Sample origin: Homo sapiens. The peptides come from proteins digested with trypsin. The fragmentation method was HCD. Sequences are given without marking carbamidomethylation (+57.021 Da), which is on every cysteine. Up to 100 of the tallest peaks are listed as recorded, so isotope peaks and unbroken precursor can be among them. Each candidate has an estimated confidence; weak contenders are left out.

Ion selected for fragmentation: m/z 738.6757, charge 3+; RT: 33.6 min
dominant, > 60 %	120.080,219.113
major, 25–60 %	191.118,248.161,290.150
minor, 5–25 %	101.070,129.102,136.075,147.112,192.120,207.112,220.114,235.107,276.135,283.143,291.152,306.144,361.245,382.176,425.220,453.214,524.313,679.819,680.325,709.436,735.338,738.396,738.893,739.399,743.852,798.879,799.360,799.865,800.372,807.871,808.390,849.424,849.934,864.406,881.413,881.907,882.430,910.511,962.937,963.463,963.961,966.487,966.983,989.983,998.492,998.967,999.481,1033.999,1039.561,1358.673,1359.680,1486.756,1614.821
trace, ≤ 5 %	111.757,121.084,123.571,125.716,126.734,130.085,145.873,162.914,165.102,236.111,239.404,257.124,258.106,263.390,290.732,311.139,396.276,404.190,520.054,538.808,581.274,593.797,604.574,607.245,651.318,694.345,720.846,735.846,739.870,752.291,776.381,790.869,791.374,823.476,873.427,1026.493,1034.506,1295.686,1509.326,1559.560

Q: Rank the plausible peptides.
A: FAAYFQQGDM(ox)ESNGKYITK (confidence 0.99)

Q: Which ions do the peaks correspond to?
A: 101.070 Q immonium, 120.080 F immonium, 121.084 F immonium isotope, 129.102 y1-H2O, 130.085 y1-NH3, 136.075 Y immonium, 147.112 y1, 191.118 a2, 192.120 a2 isotope, 207.112 internal-AY-CO, 219.113 b2, 220.114 b2 isotope, 235.107 internal-AY, 236.111 internal-AY isotope, 248.161 y2, 257.124 internal-QQ, 276.135 internal-FQ, 283.143 internal-YF-CO, 290.150 b3, 291.152 b3 isotope, 306.144 internal-AAY, 311.139 internal-YF, 361.245 y3, 382.176 internal-AYF, 425.220 a4, 453.214 b4, 524.313 y4, 593.797 y10++, 651.318 y11++, 679.819 y12++, 680.325 y12++ isotope, 709.436 y6, 735.338 y13-NH3++, 735.846 y13-NH3++ isotope, 743.852 y13++, 798.879 y14-H2O++, 799.360 y14-NH3++, 799.865 y14-NH3++ isotope, 800.372 y14-NH3++ 2nd isotope, 807.871 y14++, 823.476 y7, 881.413 y15++, 881.907 y15++ isotope, 910.511 y8, 962.937 y16++, 1033.999 y18++, 1034.506 y18++ isotope, 1039.561 y9

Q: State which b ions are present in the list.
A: b2, b3 and b4.

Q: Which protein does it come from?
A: Glucose-6-phosphate isomerase (GPI, P06744), residues 348 to 366.